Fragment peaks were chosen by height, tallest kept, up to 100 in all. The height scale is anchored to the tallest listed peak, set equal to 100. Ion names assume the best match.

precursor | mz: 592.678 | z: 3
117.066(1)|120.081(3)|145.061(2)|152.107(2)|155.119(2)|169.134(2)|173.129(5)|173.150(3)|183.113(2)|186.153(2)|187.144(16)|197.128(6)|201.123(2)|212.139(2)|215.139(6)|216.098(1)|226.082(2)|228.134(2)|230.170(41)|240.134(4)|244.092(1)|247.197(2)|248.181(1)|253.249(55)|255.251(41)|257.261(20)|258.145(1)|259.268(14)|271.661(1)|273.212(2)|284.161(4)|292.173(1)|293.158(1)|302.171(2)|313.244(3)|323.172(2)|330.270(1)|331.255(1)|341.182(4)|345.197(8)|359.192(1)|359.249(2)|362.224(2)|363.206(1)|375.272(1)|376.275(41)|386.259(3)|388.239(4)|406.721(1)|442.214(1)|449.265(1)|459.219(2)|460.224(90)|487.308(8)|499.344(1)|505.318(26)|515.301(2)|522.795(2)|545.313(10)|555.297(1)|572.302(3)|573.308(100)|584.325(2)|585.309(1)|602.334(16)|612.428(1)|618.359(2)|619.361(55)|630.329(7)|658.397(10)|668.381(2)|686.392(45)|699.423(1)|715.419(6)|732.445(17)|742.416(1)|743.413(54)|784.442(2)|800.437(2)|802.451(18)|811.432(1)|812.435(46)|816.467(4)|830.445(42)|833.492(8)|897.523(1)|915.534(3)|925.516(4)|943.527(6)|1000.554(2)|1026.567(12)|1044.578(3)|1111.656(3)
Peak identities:
117.066: int. GS-CO
145.061: int. GS
173.129: int. SL-CO
183.113: int. SL-H2O
187.144: int. LT-CO
197.128: int. LT-H2O
201.123: int. SL
215.139: int. LT
216.098: int. NE-CO
226.082: int. NE-H2O
228.134: int. LN
230.170: intact tag
240.134: int. IGS-H2O
244.092: int. NE
258.145: int. IGS
284.161: int. SLT-H2O
302.171: int. SLT
345.197: b1
359.192: int. GSLT
359.249: y1-NH3
376.275: y1
442.214: b2-H2O
460.224: b2
487.308: y2-H2O
505.318: y2
545.313: a3
555.297: b3-H2O
573.308: b3
602.334: y3-NH3
619.361: y3
658.397: a4
668.381: b4-H2O
686.392: b4
715.419: y4-NH3
732.445: y4
743.413: b5
802.451: a6
812.435: b6-H2O
816.467: y5-NH3
830.445: b6
833.492: y5
915.534: a7
925.516: b7-H2O
943.527: b7
1026.567: b8-H2O
1044.578: b8
Candidates, best first:
#1 (tmt)-DDLIGSLTLNEK(tmt): 0.99
PTMs: a TMT 6/10/11-plex tag on the N-terminus and a TMT 6/10/11-plex tag on K12; Elemental formula: C72[13C]8H136N16[15N]2O26; Bond coverage: 11 of 11; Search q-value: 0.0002; From protein: Outer plastidial membrane protein porin (POR1, P42054); Residues: 167-178; Organism: Pisum sativum; Measured neutral mass: 1775.012 Da; Order not shown by the fragments: none

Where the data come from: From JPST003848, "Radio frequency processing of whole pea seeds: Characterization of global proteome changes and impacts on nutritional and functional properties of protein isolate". The origin of the sample is Lathyrus oleraceus subsp. oleraceus. The sample: material: seed protein isolate. The proteins had been digested by trypsin. Run on Q Exactive.